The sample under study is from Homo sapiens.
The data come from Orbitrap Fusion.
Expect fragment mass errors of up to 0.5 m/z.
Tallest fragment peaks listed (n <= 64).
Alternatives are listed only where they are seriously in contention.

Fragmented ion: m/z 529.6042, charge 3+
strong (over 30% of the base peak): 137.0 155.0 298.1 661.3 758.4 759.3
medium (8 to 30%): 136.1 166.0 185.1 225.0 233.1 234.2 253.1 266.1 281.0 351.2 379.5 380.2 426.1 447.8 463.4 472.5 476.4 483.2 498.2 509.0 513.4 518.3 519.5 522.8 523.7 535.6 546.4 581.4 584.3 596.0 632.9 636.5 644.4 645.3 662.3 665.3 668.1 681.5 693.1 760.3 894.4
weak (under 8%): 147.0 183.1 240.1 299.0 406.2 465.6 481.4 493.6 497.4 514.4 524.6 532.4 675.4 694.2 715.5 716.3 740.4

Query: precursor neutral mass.
(m/z − 1.00728) × 3 = 1585.791 Da.

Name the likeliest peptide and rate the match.
C(+57.02)HQGPIK(+8.01)PYQQGR(+10.01)
Confidence in the match: 0.99
Could also be: nothing close

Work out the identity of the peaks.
{"758.4": "y6", "759.3": "y6 iso1", "298.1": "b2", "661.3": "y5", "498.2": "y4", "426.1": "b3", "447.8": "y7 2+", "380.2": "y6 2+", "483.2": "b4", "894.4": "y7", "581.4": "y10 2+", "662.3": "y5 iso1", "136.1": "Imm-Y", "185.1": "y1", "523.7": "precursor-H2O 3+", "406.2": "b7-H2O 2+"}

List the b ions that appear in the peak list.
b2, b3 and b4.

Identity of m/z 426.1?
m/z 426.1, ion b3, the first 3 residues (CHQ), charge 1+.